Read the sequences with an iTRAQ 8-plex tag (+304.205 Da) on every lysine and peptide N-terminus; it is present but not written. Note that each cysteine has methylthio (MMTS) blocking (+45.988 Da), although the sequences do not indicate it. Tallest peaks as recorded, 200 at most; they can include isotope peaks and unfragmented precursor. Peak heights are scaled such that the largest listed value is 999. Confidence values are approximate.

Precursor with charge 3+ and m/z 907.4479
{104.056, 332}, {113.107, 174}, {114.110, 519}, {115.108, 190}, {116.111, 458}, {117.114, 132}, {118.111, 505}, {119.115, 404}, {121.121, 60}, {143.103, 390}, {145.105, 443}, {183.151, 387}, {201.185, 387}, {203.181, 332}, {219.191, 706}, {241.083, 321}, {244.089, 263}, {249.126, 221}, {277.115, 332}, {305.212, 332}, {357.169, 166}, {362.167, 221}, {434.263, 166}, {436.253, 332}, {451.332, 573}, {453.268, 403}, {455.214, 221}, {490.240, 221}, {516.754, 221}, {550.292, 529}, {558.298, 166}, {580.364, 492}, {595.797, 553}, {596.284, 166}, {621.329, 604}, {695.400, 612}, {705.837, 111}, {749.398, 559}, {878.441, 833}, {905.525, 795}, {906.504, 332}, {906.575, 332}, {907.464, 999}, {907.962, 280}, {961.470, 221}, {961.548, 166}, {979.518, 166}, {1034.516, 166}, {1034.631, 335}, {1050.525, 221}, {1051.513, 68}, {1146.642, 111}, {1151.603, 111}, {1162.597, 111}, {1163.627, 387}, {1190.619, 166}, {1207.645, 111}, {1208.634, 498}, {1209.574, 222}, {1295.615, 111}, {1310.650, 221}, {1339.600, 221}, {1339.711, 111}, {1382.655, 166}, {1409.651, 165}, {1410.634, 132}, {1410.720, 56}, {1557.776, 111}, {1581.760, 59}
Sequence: MNAQETATGMAFEEPIDEK
Confidence: 0.99
Molecular formula: C102[13C]14H186N28[15N]2O40S2 | Monoisotopic mass: 2719.3294 Da | Precursor mass error: -2.8 ppm | Backbone bonds with an ion: 10 of 18 | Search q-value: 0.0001 | Stretches of unproven order: T6-A7, T8-F12, P15-I16, E18-K19
Peak assignments:
b5: 878.441
y5: 905.525
y3: 695.400
b3: 621.329
b4: 749.398
b2: 550.292
tag reporter: 114.110
tag reporter: 118.111
y2: 580.364
tag reporter: 116.111
tag reporter: 119.115
y5(2+): 453.268
y7: 1163.627
imm. M: 104.056
whole tag: 305.212
b1: 436.253
internal EPID: 455.214
b6-H2O: 961.470
b7: 1050.525
tag reporter: 115.108
tag reporter: 113.107
tag reporter: 117.114
tag reporter: 121.121

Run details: The biological material was derived from Homo sapiens. Experimental condition: strain: Calu-3; material: cells. The protein sample was treated with trypsin for digestion. Instrument of acquisition: TripleTOF 5600.